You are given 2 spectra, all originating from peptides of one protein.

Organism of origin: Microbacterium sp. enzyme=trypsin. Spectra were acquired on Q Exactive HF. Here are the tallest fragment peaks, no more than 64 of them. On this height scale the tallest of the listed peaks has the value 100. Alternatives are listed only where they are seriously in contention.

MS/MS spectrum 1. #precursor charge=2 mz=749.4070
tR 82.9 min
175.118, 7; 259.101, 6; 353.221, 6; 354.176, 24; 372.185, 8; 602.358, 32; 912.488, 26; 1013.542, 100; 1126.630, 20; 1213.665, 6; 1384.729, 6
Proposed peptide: IGNSITYFGTAVVR [99%]
Labelled peaks:
175.118  y1
259.101  internal GNS
354.176  b4-H2O
372.185  b4
602.358  y6
912.488  y8
1013.542  y9
1126.630  y10
1213.665  y11
1384.729  y13

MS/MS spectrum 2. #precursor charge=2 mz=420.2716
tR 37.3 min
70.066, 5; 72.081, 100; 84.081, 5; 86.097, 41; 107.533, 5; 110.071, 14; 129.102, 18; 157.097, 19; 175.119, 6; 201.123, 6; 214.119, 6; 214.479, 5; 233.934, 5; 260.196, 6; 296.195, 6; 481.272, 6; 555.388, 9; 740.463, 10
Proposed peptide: VGGAPVVIK [99%]
Labelled peaks:
70.066  imm P
72.081  imm V
84.081  imm K-NH3
86.097  imm L/I
129.102  a2
157.097  b2
214.119  b3
260.196  y2
296.195  internal PVV
481.272  b6
555.388  y5
740.463  y8

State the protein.
RimK family alpha-L-glutamate ligase (NMQ05_08345, A0ACD4BB04, Microbacterium maritypicum).

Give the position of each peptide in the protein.
IGNSITYFGTAVVR (65-78), VGGAPVVIK (133-141).

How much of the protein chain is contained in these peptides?
6%, that is 23 of 395 residues.